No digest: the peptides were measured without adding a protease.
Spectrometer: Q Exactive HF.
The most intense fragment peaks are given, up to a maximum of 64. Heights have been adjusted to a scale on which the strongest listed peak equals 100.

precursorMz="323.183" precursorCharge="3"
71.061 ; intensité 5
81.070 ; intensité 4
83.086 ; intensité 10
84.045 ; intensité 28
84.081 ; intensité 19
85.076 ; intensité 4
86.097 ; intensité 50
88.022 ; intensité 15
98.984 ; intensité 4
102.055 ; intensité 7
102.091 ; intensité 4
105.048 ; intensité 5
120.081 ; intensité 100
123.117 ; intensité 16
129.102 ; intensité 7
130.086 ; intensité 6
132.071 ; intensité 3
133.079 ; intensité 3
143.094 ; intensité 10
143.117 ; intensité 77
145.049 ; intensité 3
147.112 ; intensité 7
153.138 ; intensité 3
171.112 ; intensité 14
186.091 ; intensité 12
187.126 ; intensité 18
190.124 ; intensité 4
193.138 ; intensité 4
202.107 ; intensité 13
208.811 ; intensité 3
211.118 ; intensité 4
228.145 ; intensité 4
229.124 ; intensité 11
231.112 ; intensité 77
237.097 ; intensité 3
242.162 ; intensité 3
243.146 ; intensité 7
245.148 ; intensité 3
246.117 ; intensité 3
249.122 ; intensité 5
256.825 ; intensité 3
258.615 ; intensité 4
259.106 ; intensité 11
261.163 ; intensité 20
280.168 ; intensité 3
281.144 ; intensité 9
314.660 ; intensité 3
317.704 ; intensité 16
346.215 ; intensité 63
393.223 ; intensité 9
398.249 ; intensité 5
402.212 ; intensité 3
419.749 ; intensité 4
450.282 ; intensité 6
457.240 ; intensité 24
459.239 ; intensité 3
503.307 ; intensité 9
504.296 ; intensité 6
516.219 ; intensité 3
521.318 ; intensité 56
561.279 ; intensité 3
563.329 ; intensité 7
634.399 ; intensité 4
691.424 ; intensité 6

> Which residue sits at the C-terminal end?
It is lysine (K).

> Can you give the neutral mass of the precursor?
Multiplying (m/z − 1.00728) by 3 gives a neutral mass of 966.527 Da.

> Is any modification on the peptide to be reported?
No modifications to list.

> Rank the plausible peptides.
EFGLARFK
Reliability: 99%

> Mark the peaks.
120.081 [imm. F], 143.117 [GL-CO internal], 346.215 [y6++], 521.318 [y4], 86.097 [imm. L/I], 84.045 [imm. E-H2O], 261.163 [y4++], 84.081 [imm. K-NH3], 317.704 [y5++], 171.112 [GL internal], 259.106 [b2-H2O], 503.307 [y4-H2O], 129.102 [y1-H2O], 102.055 [a1], 147.112 [y1], 130.086 [y1-NH3], 691.424 [y6], 504.296 [y4-NH3], 450.282 [y3], 249.122 [a2], 398.249 [GLAR internal], 419.749 [y7++], 634.399 [y5], 228.145 [AR internal], 280.168 [y7+++], 402.212 [b7-H2O++]